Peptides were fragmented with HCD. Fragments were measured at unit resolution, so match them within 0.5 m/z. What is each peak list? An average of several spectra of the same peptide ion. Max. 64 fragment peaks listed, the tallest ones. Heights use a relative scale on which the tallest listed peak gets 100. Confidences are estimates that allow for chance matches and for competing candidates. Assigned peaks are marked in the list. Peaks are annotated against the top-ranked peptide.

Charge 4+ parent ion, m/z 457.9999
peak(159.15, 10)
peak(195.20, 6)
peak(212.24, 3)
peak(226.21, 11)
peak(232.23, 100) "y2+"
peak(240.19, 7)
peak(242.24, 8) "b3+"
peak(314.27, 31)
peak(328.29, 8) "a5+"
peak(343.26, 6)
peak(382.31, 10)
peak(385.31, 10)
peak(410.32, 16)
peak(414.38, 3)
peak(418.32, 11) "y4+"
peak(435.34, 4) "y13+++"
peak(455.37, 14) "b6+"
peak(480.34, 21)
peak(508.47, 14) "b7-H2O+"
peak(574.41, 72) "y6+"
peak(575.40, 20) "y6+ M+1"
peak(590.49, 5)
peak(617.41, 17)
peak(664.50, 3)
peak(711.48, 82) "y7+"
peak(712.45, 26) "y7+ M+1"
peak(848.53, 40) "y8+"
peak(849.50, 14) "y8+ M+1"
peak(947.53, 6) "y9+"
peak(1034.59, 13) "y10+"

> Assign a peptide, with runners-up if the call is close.
LAGGGVALGVSVHHGVADGR
Reliability: almost certain, 99%
Other candidates: -

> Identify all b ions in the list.
b3 and b6.

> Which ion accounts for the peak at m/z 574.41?
You are looking at y6+ at m/z 574.41, which corresponds to the last 6 residues (GVADGR), charge 1+.

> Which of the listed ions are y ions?
y2, y4, y6, y7, y8, y9, y10 and y13.

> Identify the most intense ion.
The ion observed at m/z 232.23 is y2+. It represents the last 2 residues (GR), charge 1+.